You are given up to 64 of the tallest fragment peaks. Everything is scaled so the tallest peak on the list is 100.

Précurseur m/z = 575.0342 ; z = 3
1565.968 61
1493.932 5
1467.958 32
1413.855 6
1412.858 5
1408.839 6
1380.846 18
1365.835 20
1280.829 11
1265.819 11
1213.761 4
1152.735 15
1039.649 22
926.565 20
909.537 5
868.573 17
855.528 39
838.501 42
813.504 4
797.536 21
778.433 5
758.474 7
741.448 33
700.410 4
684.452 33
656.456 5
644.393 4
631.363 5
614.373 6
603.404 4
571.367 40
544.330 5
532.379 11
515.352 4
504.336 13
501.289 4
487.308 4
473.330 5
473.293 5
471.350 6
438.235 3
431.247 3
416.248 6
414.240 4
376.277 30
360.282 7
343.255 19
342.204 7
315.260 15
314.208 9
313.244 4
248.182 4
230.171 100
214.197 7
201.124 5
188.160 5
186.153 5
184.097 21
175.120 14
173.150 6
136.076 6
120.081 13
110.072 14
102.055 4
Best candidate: [TMT6plex]-IK[Succinyl]IIAPPERK[TMT6plex]
Confidence: fairly high
Elemental formula: C74[13C]8H141N17[15N]2O20 | Calculated mass: 1722.0809 Da | Backbone bonds with an ion: 8 of 9 | Neutral mass: 1722.081 Da
Matched peaks: Imm-E at 102.06 | tag ion at 230.17 | internal K[Succinyl]I-CO at 314.21 | a1 at 315.26 | internal K[Succinyl]I at 342.20 | b1 at 343.26 | y1 at 376.28 | y2-NH3 at 515.35 | y2 at 532.38 | b2 at 571.37 | y3-NH3 at 644.39 | a3 at 656.46 | b3 at 684.45 | y4-NH3 at 741.45 | y4 at 758.47 | b4 at 797.54 | y5-NH3 at 838.50 | y5 at 855.53 | b5 at 868.57 | y6-NH3 at 909.54 | y6 at 926.57 | y7 at 1039.65 | y8 at 1152.74 | y9 at 1380.85

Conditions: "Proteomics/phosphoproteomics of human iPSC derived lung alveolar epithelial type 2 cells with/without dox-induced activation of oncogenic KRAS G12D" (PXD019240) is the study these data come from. organism=Homo sapiens. Sample conditions: strain: iPSC line with NKX2-1 GFP and SFTPC tdTomato reporters; material: iPSC-derived alveolar epithelial type 2 cells; genotype: doxycycline-inducible KRAS G12D in AAVS1; extract: whole proteome; tmt mix: doxycycline vs vehicle. enzyme=trypsin. The mass spectrometer was Q Exactive HF-X. Fragments with a clear isotope pattern were recalculated as singly charged ions.